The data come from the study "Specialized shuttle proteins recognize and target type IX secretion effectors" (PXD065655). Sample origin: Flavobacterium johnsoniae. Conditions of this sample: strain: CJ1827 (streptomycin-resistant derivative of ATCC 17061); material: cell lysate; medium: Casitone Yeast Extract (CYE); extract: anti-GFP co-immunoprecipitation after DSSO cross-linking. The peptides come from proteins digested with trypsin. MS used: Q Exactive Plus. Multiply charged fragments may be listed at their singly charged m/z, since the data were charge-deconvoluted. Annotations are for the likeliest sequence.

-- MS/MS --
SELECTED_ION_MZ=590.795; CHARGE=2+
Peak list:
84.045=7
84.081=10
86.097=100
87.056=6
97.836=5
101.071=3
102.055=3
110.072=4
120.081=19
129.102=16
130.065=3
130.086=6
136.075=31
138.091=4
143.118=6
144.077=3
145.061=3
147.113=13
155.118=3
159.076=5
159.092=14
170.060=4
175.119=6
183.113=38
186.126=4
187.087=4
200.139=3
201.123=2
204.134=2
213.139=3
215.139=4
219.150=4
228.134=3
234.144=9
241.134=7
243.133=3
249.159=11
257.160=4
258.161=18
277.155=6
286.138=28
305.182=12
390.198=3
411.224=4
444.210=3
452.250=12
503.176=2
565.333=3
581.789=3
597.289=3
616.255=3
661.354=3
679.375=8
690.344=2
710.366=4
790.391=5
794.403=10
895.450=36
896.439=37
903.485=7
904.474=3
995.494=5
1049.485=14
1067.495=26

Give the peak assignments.
y1+ (147.113); y2+ (234.144); y3+ (305.182); y4+ (452.250); y5+ (565.333); y6+ (679.375); y7+ (794.403); y8+ (895.450); y9+ (1067.495); b2+ (286.138); b5+ (616.255); y1-H2O+ (129.102); y1-NH3+ (130.086); y9-H2O+ (1049.485); prec-H2O++ (581.789); int AS (159.076); int NL-CO (200.139); int NL (228.134); int TDNL (444.210); immonium K-NH3 (84.081); immonium L/I (86.097); immonium N (87.056); immonium F (120.081)

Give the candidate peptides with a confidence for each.
LD[+57.0215]TDNLFASK
Estimated probability: 0.90